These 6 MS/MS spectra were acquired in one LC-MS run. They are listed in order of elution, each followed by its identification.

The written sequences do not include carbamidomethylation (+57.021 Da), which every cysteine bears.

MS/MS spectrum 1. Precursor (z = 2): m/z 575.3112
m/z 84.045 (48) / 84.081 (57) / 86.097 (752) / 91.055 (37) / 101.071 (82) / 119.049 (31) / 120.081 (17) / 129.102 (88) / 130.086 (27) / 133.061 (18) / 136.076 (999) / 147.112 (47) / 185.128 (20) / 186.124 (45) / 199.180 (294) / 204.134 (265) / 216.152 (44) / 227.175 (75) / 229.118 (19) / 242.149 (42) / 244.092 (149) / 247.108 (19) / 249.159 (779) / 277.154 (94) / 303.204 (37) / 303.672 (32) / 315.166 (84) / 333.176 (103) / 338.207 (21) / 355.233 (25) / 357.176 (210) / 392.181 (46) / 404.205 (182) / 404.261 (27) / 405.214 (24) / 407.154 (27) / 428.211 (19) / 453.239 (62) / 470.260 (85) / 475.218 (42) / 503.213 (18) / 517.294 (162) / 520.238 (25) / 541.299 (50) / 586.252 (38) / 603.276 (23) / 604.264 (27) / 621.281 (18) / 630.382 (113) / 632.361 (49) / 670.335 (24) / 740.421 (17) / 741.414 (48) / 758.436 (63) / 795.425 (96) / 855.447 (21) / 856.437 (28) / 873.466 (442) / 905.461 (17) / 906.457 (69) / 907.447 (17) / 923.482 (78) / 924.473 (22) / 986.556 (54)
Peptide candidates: {"YIDQLLAEGK": "almost certain"}
Molecular formula: C52H84N12O17
Explained intensity: 76%
Bonds covered: 8 of 9
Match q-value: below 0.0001
Order not fixed by the main ion series: L6-A7
Peak annotations: 84.045 -> Imm-E-18, 84.081 -> Imm-K-17, 86.097 -> Imm-L/I, 101.071 -> Imm-Q, 129.102 -> y1-18, 130.086 -> y1-17, 136.076 -> Imm-Y, 147.112 -> y1, 185.128 -> internal-LA, 186.124 -> y2-18, 204.134 -> y2, 229.118 -> internal-ID, 242.149 -> internal-QL, 244.092 -> internal-DQ, 249.159 -> a2, 277.154 -> b2, 315.166 -> y3-18, 333.176 -> y3, 357.176 -> internal-IDQ, 392.181 -> b3, 470.260 -> internal-IDQL, 503.213 -> b4-17, 517.294 -> y5, 520.238 -> b4, 630.382 -> y6, 740.421 -> y7-18, 741.414 -> y7-17, 758.436 -> y7, 855.447 -> y8-18, 856.437 -> y8-17, 873.466 -> y8, 986.556 -> y9
Probable co-eluting peptide: LIQYDITVGK [z=2] - 227.175 -> b2, 303.204 -> y3, 355.233 -> b3, 632.361 -> y6, 795.425 -> y7, 923.482 -> y8

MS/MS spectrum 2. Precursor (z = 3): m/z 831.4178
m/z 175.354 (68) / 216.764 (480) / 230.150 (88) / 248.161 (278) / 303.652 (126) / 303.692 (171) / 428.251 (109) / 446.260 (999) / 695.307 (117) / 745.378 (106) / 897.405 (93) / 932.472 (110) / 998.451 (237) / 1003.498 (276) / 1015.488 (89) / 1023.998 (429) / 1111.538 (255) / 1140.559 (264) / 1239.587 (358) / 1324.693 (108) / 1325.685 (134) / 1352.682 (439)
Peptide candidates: {"TREFSFETLQLHAGQSVDPTTK": "highly likely"}
Molecular formula: C109H170N30O37
Explained intensity: 82%
Bonds covered: 9 of 21
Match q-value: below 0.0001
Order not fixed by the main ion series: T1-E7, G14-D18, P19-T20, T21-K22
Peak annotations: 230.150 -> y2-18, 248.161 -> y2, 428.251 -> y4-18, 446.260 -> y4, 745.378 -> b12^2+, 897.405 -> b7, 932.472 -> y9, 998.451 -> b8, 1003.498 -> y10, 1015.488 -> b18-17^2+, 1023.998 -> b18^2+, 1111.538 -> b9, 1140.559 -> y11, 1239.587 -> b10, 1324.693 -> a11, 1325.685 -> a11 13C, 1352.682 -> b11

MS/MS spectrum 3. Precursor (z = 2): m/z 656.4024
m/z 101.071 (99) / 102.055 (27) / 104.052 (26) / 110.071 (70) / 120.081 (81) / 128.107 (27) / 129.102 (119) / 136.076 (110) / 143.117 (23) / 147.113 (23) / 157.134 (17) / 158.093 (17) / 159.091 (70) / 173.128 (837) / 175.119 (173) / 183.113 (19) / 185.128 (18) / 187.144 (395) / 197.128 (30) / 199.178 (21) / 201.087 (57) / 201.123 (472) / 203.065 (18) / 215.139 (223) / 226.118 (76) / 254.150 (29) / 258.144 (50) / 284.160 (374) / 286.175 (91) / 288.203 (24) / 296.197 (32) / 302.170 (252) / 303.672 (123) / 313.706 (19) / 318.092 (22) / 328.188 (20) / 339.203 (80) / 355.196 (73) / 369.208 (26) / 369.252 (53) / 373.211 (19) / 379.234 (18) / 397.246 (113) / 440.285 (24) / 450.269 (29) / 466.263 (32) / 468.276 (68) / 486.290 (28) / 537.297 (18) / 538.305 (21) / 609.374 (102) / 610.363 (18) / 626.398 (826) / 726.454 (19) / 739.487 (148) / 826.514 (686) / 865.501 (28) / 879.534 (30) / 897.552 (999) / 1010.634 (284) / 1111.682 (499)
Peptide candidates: {"TVTLASLPQIIR": "almost certain"}
Molecular formula: C59H106N16O17
Explained intensity: 84%
Bonds covered: 8 of 11
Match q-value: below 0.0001
Order not fixed by the main ion series: T1-V2, P8-I10
Peak annotations: 101.071 -> Imm-Q, 157.134 -> internal-LA-28, 158.093 -> y1-17, 173.128 -> a2, 175.119 -> y1, 183.113 -> b2-18, 185.128 -> internal-LA, 187.144 -> internal-TL-28, 197.128 -> internal-TL-18, 201.123 -> b2, 215.139 -> internal-TL, 226.118 -> internal-PQ, 284.160 -> b3-18, 286.175 -> internal-TLA, 288.203 -> y2, 302.170 -> b3, 339.203 -> internal-LPQ, 373.211 -> internal-TLAS, 397.246 -> b4-18, 468.276 -> b5-18, 486.290 -> b5, 609.374 -> y5-17, 626.398 -> y5, 739.487 -> y6, 826.514 -> y7, 879.534 -> y8-18, 897.552 -> y8, 1010.634 -> y9, 1111.682 -> y10

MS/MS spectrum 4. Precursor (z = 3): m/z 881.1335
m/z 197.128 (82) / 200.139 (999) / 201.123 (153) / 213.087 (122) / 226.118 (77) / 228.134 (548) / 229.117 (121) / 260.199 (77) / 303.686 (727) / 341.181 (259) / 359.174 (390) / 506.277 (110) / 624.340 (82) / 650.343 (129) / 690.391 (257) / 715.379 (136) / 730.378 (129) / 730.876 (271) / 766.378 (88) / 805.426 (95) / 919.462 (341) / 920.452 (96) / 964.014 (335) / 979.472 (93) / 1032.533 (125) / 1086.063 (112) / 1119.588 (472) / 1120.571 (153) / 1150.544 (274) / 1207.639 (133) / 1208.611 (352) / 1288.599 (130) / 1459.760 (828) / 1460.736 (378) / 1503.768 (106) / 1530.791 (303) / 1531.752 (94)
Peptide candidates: {"NIMLKDPVSIAPDKSLNDAISLMR": "highly likely"}
Molecular formula: C114H197N31O36S2
Explained intensity: 64%
Bonds covered: 12 of 23
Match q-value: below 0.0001
Order not fixed by the main ion series: N1-I2, L4-D6, P7-I10, P12-D13, A19-I20, S21-R24
Peak annotations: 197.128 -> internal-PV, 200.139 -> a2, 201.123 -> internal-SI, 213.087 -> internal-DP, 228.134 -> b2, 341.181 -> internal-KDP, 359.174 -> b3, 506.277 -> y4, 624.340 -> y11^2+, 690.391 -> y6, 715.379 -> b6, 730.378 -> y13^2+, 805.426 -> y7, 919.462 -> y8, 964.014 -> y18^2+, 1032.533 -> y9, 1119.588 -> y10, 1207.639 -> y22^2+, 1459.760 -> y13, 1530.791 -> y14

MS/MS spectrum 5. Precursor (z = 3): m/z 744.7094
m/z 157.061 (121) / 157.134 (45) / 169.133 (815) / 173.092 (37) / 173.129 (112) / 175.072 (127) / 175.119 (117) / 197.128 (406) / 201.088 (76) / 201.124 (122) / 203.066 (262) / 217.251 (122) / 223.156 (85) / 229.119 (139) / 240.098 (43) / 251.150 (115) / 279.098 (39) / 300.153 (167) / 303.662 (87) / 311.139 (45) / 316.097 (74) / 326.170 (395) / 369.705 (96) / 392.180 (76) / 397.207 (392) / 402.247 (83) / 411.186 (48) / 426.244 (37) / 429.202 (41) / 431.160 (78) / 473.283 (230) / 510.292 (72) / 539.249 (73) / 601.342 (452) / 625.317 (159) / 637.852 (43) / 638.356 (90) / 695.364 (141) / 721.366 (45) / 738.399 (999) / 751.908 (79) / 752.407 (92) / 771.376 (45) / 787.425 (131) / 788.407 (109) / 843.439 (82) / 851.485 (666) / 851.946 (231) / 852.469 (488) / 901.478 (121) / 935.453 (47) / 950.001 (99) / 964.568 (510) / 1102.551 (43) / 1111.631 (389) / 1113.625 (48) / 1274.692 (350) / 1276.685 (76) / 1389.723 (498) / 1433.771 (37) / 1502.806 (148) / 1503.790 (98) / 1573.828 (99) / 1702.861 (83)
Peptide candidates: {"SDMPVEAIDYFLLHQANIR": "almost certain"}
Molecular formula: C100H154N26O30S
Explained intensity: 85%
Bonds covered: 16 of 18
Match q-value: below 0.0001
Order not fixed by the main ion series: S1-D2, N17-I18
Peak annotations: 169.133 -> internal-PV-28, 173.092 -> internal-EA-28, 175.072 -> a2, 175.119 -> y1, 197.128 -> internal-PV, 201.088 -> internal-EA, 201.124 -> internal-VE-28, 203.066 -> b2, 223.156 -> internal-LH-28, 229.119 -> internal-VE, 251.150 -> internal-LH, 279.098 -> internal-DY, 300.153 -> internal-VEA, 311.139 -> internal-YF, 316.097 -> b3-18, 326.170 -> internal-PVE, 369.705 -> y6^2+, 392.180 -> internal-IDY, 397.207 -> internal-PVEA, 402.247 -> y3, 426.244 -> y7^2+, 431.160 -> b4, 473.283 -> y4, 510.292 -> internal-PVEAI, 539.249 -> internal-IDYF, 601.342 -> y5, 625.317 -> internal-PVEAID, 637.852 -> y10^2+, 695.364 -> y11^2+, 721.366 -> y6-17, 738.399 -> y6, 751.908 -> y12^2+, 752.407 -> y12^2+ 13C, 787.425 -> y13^2+, 843.439 -> y14-17^2+, 851.485 -> y7, 851.946 -> y14^2+, 901.478 -> y15^2+, 950.001 -> y16^2+, 964.568 -> y8, 1111.631 -> y9, 1274.692 -> y10, 1389.723 -> y11, 1502.806 -> y12, 1573.828 -> y13, 1702.861 -> y14

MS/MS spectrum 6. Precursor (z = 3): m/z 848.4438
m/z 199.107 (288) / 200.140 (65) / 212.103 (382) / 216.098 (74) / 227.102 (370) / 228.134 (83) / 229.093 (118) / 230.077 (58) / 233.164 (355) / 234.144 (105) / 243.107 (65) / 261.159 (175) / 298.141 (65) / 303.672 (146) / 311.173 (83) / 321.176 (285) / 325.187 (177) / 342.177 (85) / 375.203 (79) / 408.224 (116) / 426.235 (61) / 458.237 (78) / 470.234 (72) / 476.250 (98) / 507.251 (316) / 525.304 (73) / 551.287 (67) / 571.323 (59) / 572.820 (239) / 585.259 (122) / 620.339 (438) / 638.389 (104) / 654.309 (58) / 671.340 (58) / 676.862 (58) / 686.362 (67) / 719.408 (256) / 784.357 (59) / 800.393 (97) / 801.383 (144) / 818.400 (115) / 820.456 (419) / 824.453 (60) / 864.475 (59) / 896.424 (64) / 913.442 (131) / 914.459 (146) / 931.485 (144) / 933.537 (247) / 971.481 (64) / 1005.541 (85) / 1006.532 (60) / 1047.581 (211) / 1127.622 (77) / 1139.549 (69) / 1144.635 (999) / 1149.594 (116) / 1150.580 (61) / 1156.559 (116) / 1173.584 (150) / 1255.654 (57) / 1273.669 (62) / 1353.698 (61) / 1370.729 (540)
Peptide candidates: {"FLNTLDNIGNAPEPNLTVLWSSK": "almost certain"}
Molecular formula: C115H179N29O36
Explained intensity: 81%
Bonds covered: 16 of 22
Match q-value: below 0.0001
Order not fixed by the main ion series: F1-L2, L5-N7, G9-A11, S22-K23
Peak annotations: 199.107 -> internal-PE-28, 200.140 -> internal-LN-28, 212.103 -> internal-PN, 216.098 -> internal-NT, 227.102 -> internal-PE, 228.134 -> internal-LN, 230.077 -> internal-DN, 233.164 -> a2, 234.144 -> y2, 243.107 -> internal-GNA, 261.159 -> b2, 298.141 -> internal-APE, 321.176 -> y3, 325.187 -> internal-PNL, 375.203 -> b3, 426.235 -> internal-PNLT, 458.237 -> b4-18, 476.250 -> b4, 507.251 -> y4, 525.304 -> internal-PNLTV, 571.323 -> b5-18, 572.820 -> y10^2+, 620.339 -> y5, 638.389 -> internal-PNLTVL, 676.862 -> y12-18^2+, 719.408 -> y6, 800.393 -> b7-18, 801.383 -> b7-17, 818.400 -> b7, 820.456 -> y7, 914.459 -> b8-17, 931.485 -> b8, 933.537 -> y8, 971.481 -> b9-17, 1047.581 -> y9, 1144.635 -> y10, 1156.559 -> b11-17, 1173.584 -> b11, 1255.654 -> y11-18, 1273.669 -> y11, 1353.698 -> y12-17, 1370.729 -> y12

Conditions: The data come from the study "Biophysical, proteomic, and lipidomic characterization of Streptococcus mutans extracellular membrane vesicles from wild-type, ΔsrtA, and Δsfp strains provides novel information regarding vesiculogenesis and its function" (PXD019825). Material from Streptococcus mutans serotype C was analysed. Sample details: material: cytoplasmic membrane; medium: Terleckyj defined medium; genotype: wild type. Peptides were generated by digestion with trypsin. Instrument used: Q Exactive HF.